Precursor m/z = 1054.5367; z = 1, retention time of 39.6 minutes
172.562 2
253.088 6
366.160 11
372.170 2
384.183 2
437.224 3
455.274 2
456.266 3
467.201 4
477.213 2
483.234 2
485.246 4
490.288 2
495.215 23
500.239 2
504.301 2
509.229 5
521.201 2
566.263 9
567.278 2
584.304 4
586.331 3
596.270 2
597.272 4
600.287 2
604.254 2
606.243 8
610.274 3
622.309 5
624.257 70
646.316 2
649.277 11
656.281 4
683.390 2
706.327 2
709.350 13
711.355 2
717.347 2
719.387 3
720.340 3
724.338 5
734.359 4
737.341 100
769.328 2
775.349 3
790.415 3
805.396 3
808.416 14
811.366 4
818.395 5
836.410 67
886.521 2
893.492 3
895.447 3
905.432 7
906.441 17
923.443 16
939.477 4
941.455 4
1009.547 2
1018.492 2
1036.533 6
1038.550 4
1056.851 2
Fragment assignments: b6 at 737.341, b5 at 624.257, b7 at 836.410, b4 at 495.215, b8 at 923.443, a7 at 808.416, a6 at 709.350, b5-H2O at 606.243, b8-H2O at 905.432, prec-H2O at 1036.533, b2 at 253.088, b7-H2O at 818.395, internal-HIEE at 509.229, a8 at 895.447, a5 at 596.270, internal-IEE at 372.170
Call: DHIEELVSL
Certainty: very strong, 99%
Competing matches: n/a
Modifications: none | Calculated mass: 1053.5342 Da | Error: -4.6 ppm | Matched intensity: 66% | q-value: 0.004 | Source protein: Vacuolar protein sorting-associated protein 8 homolog (VPS8, Q8N3P4) | Position in protein: 963-971 | Precursor neutral mass: 1053.529 Da | Residues whose order the peaks leave open: D1-H2, I3-E4

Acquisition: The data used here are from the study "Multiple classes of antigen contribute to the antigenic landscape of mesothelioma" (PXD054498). This sample is of Homo sapiens origin. Recorded for this sample: material: pleural effusion cells; clinical group: epithelioid malignant pleural mesothelioma; extract: HLA class I peptides (W6/32 immunoprecipitation). No protease step here; the peptides were measured undigested. Instrument used: Bruker Daltonics timsTOF series.